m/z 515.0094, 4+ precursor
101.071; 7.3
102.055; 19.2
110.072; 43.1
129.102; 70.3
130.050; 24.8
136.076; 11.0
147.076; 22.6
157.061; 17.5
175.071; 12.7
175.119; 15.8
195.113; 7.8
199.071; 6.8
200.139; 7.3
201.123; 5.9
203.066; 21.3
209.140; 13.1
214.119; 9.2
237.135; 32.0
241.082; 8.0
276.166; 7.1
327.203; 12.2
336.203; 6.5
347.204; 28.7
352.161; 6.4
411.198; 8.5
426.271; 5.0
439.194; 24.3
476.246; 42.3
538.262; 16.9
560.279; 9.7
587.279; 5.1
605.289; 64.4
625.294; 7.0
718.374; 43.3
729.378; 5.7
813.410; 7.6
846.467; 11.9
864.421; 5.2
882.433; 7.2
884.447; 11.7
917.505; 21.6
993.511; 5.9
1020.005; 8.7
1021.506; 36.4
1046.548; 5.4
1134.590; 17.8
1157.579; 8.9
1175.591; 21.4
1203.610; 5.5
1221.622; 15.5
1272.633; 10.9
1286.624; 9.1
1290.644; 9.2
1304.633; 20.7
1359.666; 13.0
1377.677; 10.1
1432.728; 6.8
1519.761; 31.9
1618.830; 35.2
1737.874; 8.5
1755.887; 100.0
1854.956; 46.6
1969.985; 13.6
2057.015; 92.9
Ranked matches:
  SDVHVSKEEEAKIEEATR	99%
Molecular formula: C85H141N25O34
Mass error: +0.6 ppm
Explained intensity: 70%
Backbone bonds with an ion: 17 of 17
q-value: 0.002
Order not fixed by the main ion series: none
Peak annotations:
y15 1755.887
p 2057.015
y5 605.289
y16 1854.956
y6 718.374
imm H 110.072
y4 476.246
y14 1618.830
int. VH 237.135
y13 1519.761
y3 347.204
b4 439.194
y8 917.505
y10 1175.591
b2 203.066
y11 1304.633
imm E 102.055
b5 538.262
y1 175.119
y17 1969.985
int. VH-28 209.140
a2 175.071
y7 846.467
y11-18 1286.624
y10-18 1157.579
y15-18 1737.874
a4 411.198
int. AK 200.139
b8 882.433
y2 276.166
b6 625.294
y12 1432.728
int. VHV 336.203
int. DVH 352.161
y9 1046.548
b8-18 864.421
y5-18 587.279

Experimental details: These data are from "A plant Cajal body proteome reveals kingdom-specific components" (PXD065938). Sample from Nicotiana benthamiana. The study isolates plant Cajal bodies from Nicotiana benthamiana leaves by fluorescence-activated nuclei and particle sorting of coilin-GFP-labelled particles and profiles them by label-free proteomics against nuclear input and negative-control samples. TurboID proximity labelling with Cajal body proteins as baits, against free TurboID, complements the isolated proteome. The deposited runs are search-engine peak list partitions, each pooling spectra from all samples of one experiment. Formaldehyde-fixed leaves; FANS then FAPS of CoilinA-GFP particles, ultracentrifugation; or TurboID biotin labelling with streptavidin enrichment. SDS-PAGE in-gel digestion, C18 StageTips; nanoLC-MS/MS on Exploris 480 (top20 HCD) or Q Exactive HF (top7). Conditions of this sample: material: leaf; extract: streptavidin-enriched biotinylated proteins; treatment: biotin labelling; method: Q Exactive HF, top7; pooled peak list. For digestion, trypsin was used. Fragment peaks have been charge-reduced to 1+ wherever their charge could be determined.